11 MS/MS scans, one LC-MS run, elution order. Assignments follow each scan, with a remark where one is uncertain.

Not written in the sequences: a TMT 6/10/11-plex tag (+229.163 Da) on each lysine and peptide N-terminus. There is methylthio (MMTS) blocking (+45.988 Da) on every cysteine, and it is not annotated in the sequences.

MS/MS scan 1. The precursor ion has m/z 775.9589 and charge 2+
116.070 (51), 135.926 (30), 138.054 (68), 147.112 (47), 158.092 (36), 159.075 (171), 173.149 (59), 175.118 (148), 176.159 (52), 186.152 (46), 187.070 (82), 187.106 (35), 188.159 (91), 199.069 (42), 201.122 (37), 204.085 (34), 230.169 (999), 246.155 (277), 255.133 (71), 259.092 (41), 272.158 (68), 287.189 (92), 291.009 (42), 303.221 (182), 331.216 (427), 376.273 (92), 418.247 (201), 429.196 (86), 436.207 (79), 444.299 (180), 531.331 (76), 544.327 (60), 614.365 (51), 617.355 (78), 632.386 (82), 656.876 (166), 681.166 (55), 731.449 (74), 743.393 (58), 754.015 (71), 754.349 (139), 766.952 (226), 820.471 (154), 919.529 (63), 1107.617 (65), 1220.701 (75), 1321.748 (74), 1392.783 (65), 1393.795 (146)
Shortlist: {"TLSTVSTQQK": "almost certain, 99%"}
Explained intensity: 49%
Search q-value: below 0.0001
Explained peaks: [(230.169, "whole tag"), (303.221, "a1"), (331.216, "b1"), (376.273, "y1"), (444.299, "b2"), (531.331, "b3"), (614.365, "b4-H2O"), (632.386, "b4"), (731.449, "b5"), (766.952, "precursor-H2O++"), (820.471, "y5"), (919.529, "b7"), (1107.617, "y8"), (1220.701, "y9")]

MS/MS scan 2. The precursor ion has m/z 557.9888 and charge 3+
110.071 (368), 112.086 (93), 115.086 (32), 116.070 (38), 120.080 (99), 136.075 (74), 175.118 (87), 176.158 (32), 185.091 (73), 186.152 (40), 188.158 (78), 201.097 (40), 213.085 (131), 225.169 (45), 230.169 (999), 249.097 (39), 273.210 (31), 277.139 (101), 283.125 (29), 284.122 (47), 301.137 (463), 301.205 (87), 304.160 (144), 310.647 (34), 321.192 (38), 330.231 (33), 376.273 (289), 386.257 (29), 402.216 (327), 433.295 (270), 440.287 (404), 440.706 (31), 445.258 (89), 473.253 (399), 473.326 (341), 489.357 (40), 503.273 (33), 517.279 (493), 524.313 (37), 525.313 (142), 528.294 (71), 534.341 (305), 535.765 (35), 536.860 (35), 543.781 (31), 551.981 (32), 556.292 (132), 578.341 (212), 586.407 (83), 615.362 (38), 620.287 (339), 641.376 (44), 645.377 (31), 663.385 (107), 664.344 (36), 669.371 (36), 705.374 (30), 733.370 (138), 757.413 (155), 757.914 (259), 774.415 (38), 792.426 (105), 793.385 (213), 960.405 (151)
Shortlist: {"ATDFEHRIPK": "almost certain, 99%"}
Explained intensity: 43%
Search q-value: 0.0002
Explained peaks: [(110.071, "imm(H)"), (112.086, "imm(R-NH3)"), (120.080, "imm(F)"), (230.169, "whole tag"), (273.210, "a1"), (301.205, "b1"), (376.273, "y1"), (440.287, "y5++"), (473.326, "y2"), (517.279, "b3"), (543.781, "b7++"), (551.981, "precursor-H2O+++"), (578.341, "y7++"), (586.407, "y3"), (664.344, "b4"), (793.385, "b5")]

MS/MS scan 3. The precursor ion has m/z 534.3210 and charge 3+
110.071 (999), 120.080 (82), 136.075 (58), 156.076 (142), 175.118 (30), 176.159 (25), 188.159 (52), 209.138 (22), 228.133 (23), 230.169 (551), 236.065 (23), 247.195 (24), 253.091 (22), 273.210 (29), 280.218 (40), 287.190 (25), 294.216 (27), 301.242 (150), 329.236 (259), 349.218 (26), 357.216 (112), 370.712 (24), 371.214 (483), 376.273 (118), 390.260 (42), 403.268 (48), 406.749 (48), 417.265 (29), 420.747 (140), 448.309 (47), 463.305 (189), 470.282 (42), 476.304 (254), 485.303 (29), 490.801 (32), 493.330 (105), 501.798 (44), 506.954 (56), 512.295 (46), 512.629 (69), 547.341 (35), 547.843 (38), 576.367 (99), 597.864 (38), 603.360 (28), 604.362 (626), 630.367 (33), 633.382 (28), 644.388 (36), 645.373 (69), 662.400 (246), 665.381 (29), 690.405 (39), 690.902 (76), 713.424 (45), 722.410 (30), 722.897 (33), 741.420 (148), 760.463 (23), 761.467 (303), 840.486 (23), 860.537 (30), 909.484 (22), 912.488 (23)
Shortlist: {"VFQHVVQASK": "almost certain, 99%"}
Explained intensity: 74%
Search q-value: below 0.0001
Explained peaks: [(110.071, "imm(H)"), (120.080, "imm(F)"), (228.133, "internal VQ"), (230.169, "whole tag"), (301.242, "a1"), (329.236, "b1"), (371.214, "b4++"), (376.273, "y1"), (420.747, "b5++"), (448.309, "a2"), (463.305, "y2"), (470.282, "b6++"), (476.304, "b2"), (576.367, "a3"), (604.362, "b3"), (644.388, "y4-H2O"), (645.373, "y4-NH3"), (662.400, "y4"), (713.424, "a4"), (741.420, "b4"), (761.467, "y5"), (840.486, "b5"), (860.537, "y6")]

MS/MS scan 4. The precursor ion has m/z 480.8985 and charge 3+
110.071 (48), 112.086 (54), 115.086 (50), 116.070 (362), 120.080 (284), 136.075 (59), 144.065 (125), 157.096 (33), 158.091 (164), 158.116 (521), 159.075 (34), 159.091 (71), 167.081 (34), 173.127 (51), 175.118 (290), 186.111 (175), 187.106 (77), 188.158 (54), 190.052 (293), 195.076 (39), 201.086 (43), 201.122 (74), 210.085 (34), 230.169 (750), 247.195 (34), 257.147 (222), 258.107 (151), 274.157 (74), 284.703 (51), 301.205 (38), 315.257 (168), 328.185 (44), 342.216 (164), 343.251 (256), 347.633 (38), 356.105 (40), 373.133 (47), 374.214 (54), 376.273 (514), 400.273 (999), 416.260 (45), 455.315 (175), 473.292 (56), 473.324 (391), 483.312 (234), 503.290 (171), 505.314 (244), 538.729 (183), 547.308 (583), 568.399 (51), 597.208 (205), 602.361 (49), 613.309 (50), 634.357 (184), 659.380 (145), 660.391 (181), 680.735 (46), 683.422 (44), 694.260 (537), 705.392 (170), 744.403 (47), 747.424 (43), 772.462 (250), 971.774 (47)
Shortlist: {"LGM[Oxidation]LSPDGTCR": "almost certain, 99%"}
Explained intensity: 42%
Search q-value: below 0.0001
Explained peaks: [(112.086, "imm(R-NH3)"), (158.091, "y1-NH3"), (175.118, "y1"), (230.169, "whole tag"), (315.257, "a1"), (343.251, "b1"), (347.633, "y6++"), (400.273, "b2"), (483.312, "b3-CH4SO"), (547.308, "b3"), (597.208, "y5"), (660.391, "b4"), (683.422, "b5-CH4SO"), (694.260, "y6"), (747.424, "b5")]

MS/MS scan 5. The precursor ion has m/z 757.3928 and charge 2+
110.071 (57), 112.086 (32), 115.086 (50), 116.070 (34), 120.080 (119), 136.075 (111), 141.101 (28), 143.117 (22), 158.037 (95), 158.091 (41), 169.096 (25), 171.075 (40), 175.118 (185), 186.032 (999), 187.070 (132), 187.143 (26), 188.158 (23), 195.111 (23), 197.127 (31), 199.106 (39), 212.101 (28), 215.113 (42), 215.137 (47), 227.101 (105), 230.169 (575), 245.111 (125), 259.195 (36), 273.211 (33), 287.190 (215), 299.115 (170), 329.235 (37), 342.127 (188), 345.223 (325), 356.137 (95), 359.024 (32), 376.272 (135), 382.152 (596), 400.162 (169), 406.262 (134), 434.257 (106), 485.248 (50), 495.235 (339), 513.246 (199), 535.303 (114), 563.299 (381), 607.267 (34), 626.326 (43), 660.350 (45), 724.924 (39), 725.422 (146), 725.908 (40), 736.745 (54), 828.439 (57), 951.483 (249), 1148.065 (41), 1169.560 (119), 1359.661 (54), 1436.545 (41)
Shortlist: {"GFEPPAPEDLGR": "almost certain, 99%"}
Explained intensity: 41%
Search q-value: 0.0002
Explained peaks: [(112.086, "imm(R-NH3)"), (120.080, "imm(F)"), (158.091, "y1-NH3"), (175.118, "y1"), (215.113, "y2-NH3"), (230.169, "whole tag"), (259.195, "a1"), (287.190, "b1"), (342.127, "internal PED"), (345.223, "y3"), (406.262, "a2"), (434.257, "b2"), (535.303, "a3"), (563.299, "b3"), (607.267, "internal PPAPED"), (660.350, "b4"), (828.439, "b6"), (951.483, "y9"), (1169.560, "b9")]

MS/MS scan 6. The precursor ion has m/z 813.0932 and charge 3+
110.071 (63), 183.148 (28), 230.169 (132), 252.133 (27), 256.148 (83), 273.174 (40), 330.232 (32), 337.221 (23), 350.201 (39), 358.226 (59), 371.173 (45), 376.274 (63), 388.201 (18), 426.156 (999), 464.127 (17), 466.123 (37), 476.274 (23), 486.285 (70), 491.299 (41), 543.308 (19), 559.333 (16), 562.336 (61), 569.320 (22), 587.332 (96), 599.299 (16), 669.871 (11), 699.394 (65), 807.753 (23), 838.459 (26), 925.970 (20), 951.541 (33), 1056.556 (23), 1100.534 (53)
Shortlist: {"QQTPPGLCPLAGNSVHADK": "almost certain, 99%"}
Explained intensity: 41%
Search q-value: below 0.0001
Explained peaks: [(110.071, "imm(H)"), (230.169, "whole tag"), (252.133, "internal PPG"), (330.232, "a1"), (350.201, "y4++"), (358.226, "b1"), (376.274, "y1"), (486.285, "b2"), (491.299, "y2"), (559.333, "a3"), (562.336, "y3"), (569.320, "b3-H2O"), (587.332, "b3"), (699.394, "y4"), (838.459, "b6"), (925.970, "y16++"), (951.541, "b7"), (1056.556, "y8"), (1100.534, "b8")]

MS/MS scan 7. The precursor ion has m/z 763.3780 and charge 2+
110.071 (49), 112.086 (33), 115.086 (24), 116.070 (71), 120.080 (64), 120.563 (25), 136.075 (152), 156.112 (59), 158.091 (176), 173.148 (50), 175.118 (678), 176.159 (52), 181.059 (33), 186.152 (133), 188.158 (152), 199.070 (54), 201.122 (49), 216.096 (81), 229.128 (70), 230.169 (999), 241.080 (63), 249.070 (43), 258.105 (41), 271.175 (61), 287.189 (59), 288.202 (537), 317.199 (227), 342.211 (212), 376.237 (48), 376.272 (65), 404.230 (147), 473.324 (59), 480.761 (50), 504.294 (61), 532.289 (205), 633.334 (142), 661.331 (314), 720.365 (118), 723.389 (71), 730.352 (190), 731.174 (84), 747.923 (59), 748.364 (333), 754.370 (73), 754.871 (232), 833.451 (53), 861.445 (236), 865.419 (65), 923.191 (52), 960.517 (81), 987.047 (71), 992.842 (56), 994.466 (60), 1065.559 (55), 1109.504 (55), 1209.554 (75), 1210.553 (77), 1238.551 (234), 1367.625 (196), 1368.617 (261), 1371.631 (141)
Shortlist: {"SSQESIVCELR": "almost certain, 99%"}
Explained intensity: 69%
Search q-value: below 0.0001
Explained peaks: [(112.086, "imm(R-NH3)"), (158.091, "y1-NH3"), (175.118, "y1"), (201.122, "internal SI"), (216.096, "internal SQ"), (230.169, "whole tag"), (249.070, "internal VC"), (258.105, "internal QE"), (271.175, "y2-NH3"), (288.202, "y2"), (317.199, "b1"), (376.237, "a2"), (404.230, "b2"), (504.294, "a3"), (532.289, "b3"), (633.334, "a4"), (661.331, "b4"), (720.365, "a5"), (730.352, "b5-H2O"), (748.364, "b5"), (754.370, "precursor-H2O++"), (754.871, "precursor-NH3++"), (833.451, "a6"), (861.445, "b6"), (865.419, "y7"), (960.517, "b7"), (994.466, "y8"), (1109.504, "b8"), (1209.554, "y10"), (1210.553, "a9"), (1238.551, "b9")]

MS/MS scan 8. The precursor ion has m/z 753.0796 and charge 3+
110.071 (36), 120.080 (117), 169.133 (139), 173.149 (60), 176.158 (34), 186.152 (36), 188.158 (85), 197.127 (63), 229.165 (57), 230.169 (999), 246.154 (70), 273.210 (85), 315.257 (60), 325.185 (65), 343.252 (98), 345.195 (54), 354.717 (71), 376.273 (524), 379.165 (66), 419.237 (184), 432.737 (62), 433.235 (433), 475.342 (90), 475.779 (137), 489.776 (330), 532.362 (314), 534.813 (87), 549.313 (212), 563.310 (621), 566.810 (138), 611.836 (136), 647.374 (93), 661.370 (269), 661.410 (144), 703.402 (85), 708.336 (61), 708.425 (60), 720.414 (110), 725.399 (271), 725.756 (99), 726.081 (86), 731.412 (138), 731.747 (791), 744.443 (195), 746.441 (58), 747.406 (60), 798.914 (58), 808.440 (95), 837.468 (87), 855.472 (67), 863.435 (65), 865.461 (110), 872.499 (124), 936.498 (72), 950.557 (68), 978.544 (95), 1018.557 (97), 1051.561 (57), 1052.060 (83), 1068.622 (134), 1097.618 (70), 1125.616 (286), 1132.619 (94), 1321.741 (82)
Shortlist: {"CKELFPVQM[Oxidation]EGVK": "almost certain, 99%"}
Explained intensity: 76%
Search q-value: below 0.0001
Explained peaks: [(120.080, "imm(F)"), (169.133, "internal PV-CO"), (197.127, "internal PV"), (230.169, "whole tag"), (325.185, "internal PVQ"), (376.273, "y1"), (379.165, "b1"), (433.235, "b3++"), (475.342, "y2"), (489.776, "b4++"), (532.362, "y3"), (534.813, "y8-CH4SO++"), (563.310, "b5++"), (566.810, "y8++"), (611.836, "b6++"), (661.370, "b7++"), (661.410, "y4"), (708.425, "a2"), (725.399, "b8++"), (731.747, "precursor-CH4SO+++"), (744.443, "y5-CH4SO"), (747.406, "precursor-NH3+++"), (798.914, "b9++"), (808.440, "y5"), (837.468, "a3"), (863.435, "b10++"), (865.461, "b3"), (872.499, "y6-CH4SO"), (936.498, "y6"), (950.557, "a4"), (978.544, "b4"), (1068.622, "y8-CH4SO"), (1097.618, "a5"), (1125.616, "b5"), (1132.619, "y8"), (1321.741, "b7")]

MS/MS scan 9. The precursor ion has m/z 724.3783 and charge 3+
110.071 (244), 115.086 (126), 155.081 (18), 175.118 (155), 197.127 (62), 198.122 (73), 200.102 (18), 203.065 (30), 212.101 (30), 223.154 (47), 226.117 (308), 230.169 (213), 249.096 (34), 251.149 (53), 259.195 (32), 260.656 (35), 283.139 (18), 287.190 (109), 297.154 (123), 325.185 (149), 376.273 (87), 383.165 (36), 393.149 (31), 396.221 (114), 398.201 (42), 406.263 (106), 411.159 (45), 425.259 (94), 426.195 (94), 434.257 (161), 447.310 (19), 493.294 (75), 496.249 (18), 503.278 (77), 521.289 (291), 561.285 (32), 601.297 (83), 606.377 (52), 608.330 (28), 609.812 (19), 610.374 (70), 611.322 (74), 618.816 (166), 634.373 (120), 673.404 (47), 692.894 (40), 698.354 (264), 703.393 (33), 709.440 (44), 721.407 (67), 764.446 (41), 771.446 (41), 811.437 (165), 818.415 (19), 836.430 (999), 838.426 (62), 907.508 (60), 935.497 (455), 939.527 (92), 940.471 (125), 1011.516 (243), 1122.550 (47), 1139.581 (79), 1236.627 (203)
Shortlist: {"GFSLSDVPQAEISGEHLR": "almost certain, 99%"}
Explained intensity: 85%
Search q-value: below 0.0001
Explained peaks: [(110.071, "imm(H)"), (175.118, "y1"), (197.127, "internal VP"), (198.122, "internal PQ-CO"), (200.102, "internal QA"), (203.065, "internal SD"), (223.154, "internal HL-CO"), (226.117, "internal PQ"), (230.169, "whole tag"), (251.149, "internal HL"), (259.195, "a1"), (287.190, "b1"), (297.154, "internal PQA"), (325.185, "internal VPQ"), (396.221, "internal VPQA"), (406.263, "a2"), (411.159, "internal SGEH"), (425.259, "y3"), (426.195, "internal PQAE"), (434.257, "b2"), (493.294, "a3"), (503.278, "b3-H2O"), (521.289, "b3"), (561.285, "y10-H2O++"), (606.377, "a4"), (609.812, "y11-H2O++"), (611.322, "y5"), (618.816, "y11++"), (634.373, "b4"), (698.354, "y6"), (703.393, "b5-H2O"), (721.407, "b5"), (811.437, "y7"), (818.415, "b6-H2O"), (836.430, "b6"), (907.508, "a7"), (935.497, "b7"), (940.471, "y8"), (1011.516, "y9"), (1122.550, "y10-NH3"), (1139.581, "y10"), (1236.627, "y11")]

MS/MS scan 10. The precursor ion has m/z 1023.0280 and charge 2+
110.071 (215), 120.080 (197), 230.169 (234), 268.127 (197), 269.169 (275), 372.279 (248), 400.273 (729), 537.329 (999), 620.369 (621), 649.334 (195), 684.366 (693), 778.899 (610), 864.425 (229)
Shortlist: {"GLHM[Oxidation]PTSPTFLEGNTVV": "highly likely, 90%"}
Explained intensity: 88%
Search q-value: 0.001
Explained peaks: [(110.071, "imm(H)"), (120.080, "imm(F)"), (230.169, "whole tag"), (372.279, "a2"), (400.273, "b2"), (537.329, "b3"), (620.369, "b4-CH4SO"), (684.366, "b4"), (778.899, "b12++"), (864.425, "b14++")]

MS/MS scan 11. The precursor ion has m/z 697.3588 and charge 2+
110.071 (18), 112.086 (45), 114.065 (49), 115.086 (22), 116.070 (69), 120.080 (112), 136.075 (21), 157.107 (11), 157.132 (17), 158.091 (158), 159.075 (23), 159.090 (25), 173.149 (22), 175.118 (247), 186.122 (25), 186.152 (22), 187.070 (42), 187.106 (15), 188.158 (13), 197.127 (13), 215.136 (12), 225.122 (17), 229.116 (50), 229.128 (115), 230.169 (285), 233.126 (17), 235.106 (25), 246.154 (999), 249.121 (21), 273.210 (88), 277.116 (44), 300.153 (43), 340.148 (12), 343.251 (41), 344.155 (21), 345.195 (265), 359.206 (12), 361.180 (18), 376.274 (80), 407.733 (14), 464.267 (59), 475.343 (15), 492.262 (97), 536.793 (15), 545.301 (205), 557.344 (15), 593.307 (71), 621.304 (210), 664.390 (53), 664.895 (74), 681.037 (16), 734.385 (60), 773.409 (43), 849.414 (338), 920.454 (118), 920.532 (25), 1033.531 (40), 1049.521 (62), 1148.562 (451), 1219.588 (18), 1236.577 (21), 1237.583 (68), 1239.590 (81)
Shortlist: {"DEFDIVGDVR": "more likely than not, 75%", "DEFIDVGDVR": "less likely, 10%"}
The peaks leave doubt about the order of one residue pair.
Explained peaks under the best match: [(112.086, "imm(R-NH3)"), (120.080, "imm(F)"), (157.107, "y1-H2O"), (158.091, "y1-NH3"), (175.118, "y1"), (230.169, "whole tag"), (345.195, "b1"), (545.301, "y5"), (593.307, "a3"), (621.304, "b3"), (773.409, "y7"), (849.414, "b5"), (1049.521, "y9"), (1219.588, "b9")]

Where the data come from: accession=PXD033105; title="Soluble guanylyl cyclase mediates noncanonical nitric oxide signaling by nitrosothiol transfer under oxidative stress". Species in the dataset: Mus musculus and Rattus norvegicus. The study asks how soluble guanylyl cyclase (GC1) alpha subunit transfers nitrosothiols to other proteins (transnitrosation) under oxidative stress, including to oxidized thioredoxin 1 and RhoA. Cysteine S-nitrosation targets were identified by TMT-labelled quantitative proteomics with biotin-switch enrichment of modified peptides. The protease used was trypsin. Run on Q Exactive HF.